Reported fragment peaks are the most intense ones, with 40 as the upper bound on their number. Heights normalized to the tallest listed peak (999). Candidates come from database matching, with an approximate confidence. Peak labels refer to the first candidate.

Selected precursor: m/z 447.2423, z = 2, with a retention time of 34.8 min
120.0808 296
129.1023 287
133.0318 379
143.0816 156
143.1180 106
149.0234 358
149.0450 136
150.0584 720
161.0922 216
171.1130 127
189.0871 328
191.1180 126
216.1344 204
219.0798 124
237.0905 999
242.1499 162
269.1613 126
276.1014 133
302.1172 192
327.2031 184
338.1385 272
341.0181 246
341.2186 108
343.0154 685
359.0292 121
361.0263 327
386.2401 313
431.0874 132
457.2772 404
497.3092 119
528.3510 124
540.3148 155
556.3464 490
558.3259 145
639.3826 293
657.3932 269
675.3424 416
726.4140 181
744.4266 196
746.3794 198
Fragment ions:
143.12: internal-AV-CO
150.06: y1
161.09: internal-TS-CO
171.11: internal-AV
189.09: internal-TS
216.13: b2
219.08: y2-H2O
237.09: y2
242.15: internal-AVA
269.16: b3-H2O
338.14: y3
341.22: internal-AVAV
386.24: b4
457.28: b5
528.35: a6
556.35: b6
639.38: b7-H2O
657.39: b7
726.41: b8-H2O
744.43: b8
Sequence: SKAVAVTSM [firm]
Monoisotopic mass: 892.4688 Da; Mass error: +1.4 ppm; Intensity explained: 55%; Backbone bonds with an ion: 6 of 8; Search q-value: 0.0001; From protein: Cytoplasmic dynein 1 intermediate chain 2 (DYNC1I2, Q13409); Species: Homo sapiens

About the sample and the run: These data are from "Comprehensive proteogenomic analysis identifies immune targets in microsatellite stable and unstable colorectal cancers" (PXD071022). The sample originates from Homo sapiens. Sample conditions: material: primary tumor tissue (colon); clinical group: colorectal adenocarcinoma; extract: HLA class I peptides (W6/32 immunoprecipitation). Prep note: protease digestion skipped. The mass spectrometer used for acquisition was Orbitrap Ascend.